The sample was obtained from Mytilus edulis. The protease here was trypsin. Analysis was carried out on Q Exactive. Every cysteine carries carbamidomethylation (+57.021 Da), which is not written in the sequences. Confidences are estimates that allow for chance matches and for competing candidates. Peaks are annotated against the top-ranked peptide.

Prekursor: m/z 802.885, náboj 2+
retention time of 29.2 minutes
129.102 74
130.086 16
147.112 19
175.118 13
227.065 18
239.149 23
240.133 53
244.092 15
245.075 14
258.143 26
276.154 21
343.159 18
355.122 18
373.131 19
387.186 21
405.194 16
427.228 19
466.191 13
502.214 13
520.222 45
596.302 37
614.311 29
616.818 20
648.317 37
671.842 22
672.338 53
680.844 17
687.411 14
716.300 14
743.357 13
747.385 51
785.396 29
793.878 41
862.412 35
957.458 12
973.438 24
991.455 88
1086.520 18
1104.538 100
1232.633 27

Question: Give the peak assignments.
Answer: y9 at 1104.538, y8 at 991.455, y1-H2O at 129.102, y11-NH3++ at 672.338, y6 at 747.385, y4 at 520.222, prec-H2O++ at 793.878, y5 at 648.317, b5-H2O at 596.302, y7 at 862.412, b5 at 614.311, y10 at 1232.633, y2-H2O at 258.143, y8-H2O at 973.438, y11-H2O++ at 671.842, y2 at 276.154, y3-H2O at 387.186, y10++ at 616.818, y1 at 147.112, b3 at 373.131, y9-H2O at 1086.520, b2-H2O at 227.065, b3-H2O at 355.122, y11++ at 680.844, y3 at 405.194, y1-NH3 at 130.086, int. DQ at 244.092, b2 at 245.075, y4-H2O at 502.214, b6 at 743.357

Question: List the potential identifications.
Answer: EDQKIEDVKDEEK 99%

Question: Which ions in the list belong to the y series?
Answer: y1, y2, y3, y4, y5, y6, y7, y8, y9, y10 and y11.

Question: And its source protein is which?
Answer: NAD-dependent epimerase/dehydratase domain-containing protein (MEDL_32712, A0A8S3SEA7), residues 405 to 417.